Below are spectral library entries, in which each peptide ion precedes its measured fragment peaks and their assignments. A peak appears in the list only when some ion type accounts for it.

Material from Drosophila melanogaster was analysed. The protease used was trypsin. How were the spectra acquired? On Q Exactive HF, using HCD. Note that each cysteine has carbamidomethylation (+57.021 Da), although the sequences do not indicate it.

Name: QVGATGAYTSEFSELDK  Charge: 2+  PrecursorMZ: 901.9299
1) 1218.555,999 (y10)
2) 200.140,924 (a2)
3) 1346.612,911 (y12)
4) 1055.484,853 (y9)
5) 892.923,721 (p-H2O²⁺)
6) 1575.709,707 (y15)
7) 954.435,627 (y8)
8) 1447.664,521 (y13)
9) 147.113,519 (y1)
10) 129.103,509 (y1-H2O)
11) 738.364,478 (y6)
12) 228.135,439 (b2)
13) 136.076,406 (imm Y)
14) 568.271,390 (b7-NH3)
15) 591.300,215 (y5)
16) 1289.583,207 (y11)
17) 440.216,205 (b5-NH3)
18) 262.140,200 (y2)
19) 285.156,196 (b3)
20) 230.114,193 (GAT internal)
21) 339.166,183 (b4-NH3)
22) 338.183,180 (b4-H2O)
23) 375.223,167 (y3)
24) 235.109,163 (AY internal)
25) 130.087,162 (y1-NH3)
How sure: near certain

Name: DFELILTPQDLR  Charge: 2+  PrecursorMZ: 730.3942
1) 842.472,999 (y7)
2) 392.145,859 (b3)
3) 235.107,624 (a2)
4) 288.203,494 (y2)
5) 263.102,484 (b2)
6) 955.556,457 (y8)
7) 628.344,427 (y5)
8) 505.230,375 (b4)
9) 120.081,182 (imm F)
10) 175.119,155 (y1)
11) 243.135,145 (EL internal)
12) 1068.642,127 (y9)
13) 215.140,63 (LT internal)
14) 618.317,62 (b5)
15) 199.181,57 (LI-CO internal)
16) 277.119,50 (FE internal)
17) 390.205,46 (FEL internal)
18) 611.315,43 (y5-NH3)
19) 227.174,39 (LI internal)
How sure: near certain